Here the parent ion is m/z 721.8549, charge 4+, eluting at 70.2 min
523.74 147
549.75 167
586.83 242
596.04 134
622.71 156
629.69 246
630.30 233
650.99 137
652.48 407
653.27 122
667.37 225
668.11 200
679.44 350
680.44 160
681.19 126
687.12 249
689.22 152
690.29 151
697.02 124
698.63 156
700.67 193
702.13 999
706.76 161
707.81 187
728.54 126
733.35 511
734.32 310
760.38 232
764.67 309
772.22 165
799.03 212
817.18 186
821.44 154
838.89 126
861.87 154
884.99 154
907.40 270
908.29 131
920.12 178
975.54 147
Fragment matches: nothing assigned
Putative IDs: unidentified
Neutral mass: 2883.390 Da

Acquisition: Peptides were generated by digestion with trypsin. MS/MS fragmentation: CID. The fragment scans are low resolution (about ±0.5 m/z).